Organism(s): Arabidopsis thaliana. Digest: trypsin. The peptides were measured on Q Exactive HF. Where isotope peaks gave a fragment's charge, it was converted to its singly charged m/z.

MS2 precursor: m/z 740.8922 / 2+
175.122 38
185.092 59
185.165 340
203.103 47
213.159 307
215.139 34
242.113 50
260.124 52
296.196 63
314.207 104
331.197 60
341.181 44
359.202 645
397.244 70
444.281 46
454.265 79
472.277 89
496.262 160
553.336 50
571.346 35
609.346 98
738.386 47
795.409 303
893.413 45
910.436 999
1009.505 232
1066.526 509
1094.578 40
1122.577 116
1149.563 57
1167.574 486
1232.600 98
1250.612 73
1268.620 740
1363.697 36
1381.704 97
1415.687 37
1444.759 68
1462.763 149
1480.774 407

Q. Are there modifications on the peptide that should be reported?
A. Yes. On the peptide: deamidation on N7.

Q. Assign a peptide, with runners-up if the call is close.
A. VLTTGVN[Deamidated]GELHPSR
Confidence in the match: confident, 99%

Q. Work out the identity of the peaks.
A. y3 = 359.202; y4 = 496.262; y5 = 609.346; y6 = 738.386; y7 = 795.409; y8 = 910.436; y9 = 1009.505; y10 = 1066.526; y11 = 1167.574; y12 = 1268.620; y13 = 1381.704; b2 = 213.159; b3 = 314.207; b5 = 472.277; b6 = 571.346; b11 = 1122.577; y8-17 = 893.413; y11-18 = 1149.563; y12-18 = 1250.612; y13-18 = 1363.697; b3-18 = 296.196; b4-18 = 397.244; b5-18 = 454.265; b6-18 = 553.336; a2 = 185.165; a5 = 444.281; a11 = 1094.578; p = 1480.774; int. PS = 185.092; int. TT = 203.103; int. LT = 215.139; int. TTG-18 = 242.113; int. TTG = 260.124